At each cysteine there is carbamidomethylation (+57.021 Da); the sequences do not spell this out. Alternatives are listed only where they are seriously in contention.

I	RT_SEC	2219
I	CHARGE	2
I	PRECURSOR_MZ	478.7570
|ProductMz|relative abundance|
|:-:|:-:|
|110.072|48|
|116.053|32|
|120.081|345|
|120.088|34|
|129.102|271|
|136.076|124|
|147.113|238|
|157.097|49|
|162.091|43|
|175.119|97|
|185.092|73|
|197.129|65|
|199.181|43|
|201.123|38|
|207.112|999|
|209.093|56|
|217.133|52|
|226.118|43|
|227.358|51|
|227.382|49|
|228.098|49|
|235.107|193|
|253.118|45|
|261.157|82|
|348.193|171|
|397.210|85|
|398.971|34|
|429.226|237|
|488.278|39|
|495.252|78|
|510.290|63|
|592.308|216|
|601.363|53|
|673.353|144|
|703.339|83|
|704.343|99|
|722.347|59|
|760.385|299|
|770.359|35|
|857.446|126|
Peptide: VPSYLSYK
Confidence in the match: 0.99
Competing matches: nothing close
Mods: none
Molecular formula: C46H69N9O13
Error: -2.1 ppm
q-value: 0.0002
Taxon: Homo sapiens
Precursor neutral mass: 955.499 Da
Residues the ladder does not order: S6-Y7
Peaks accounted for: 129.102 = y_1-H2O; 136.076 = imm(Y); 147.113 = y_1; 197.129 = b_2; 397.210 = y_3; 429.226 = y_7++; 510.290 = y_4; 673.353 = y_5; 760.385 = y_6; 857.446 = y_7

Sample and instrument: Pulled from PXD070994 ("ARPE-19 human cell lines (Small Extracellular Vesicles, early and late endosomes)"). The sample was prepared from Homo sapiens. Enzyme: trypsin. Acquisition instrument: Q Exactive HF.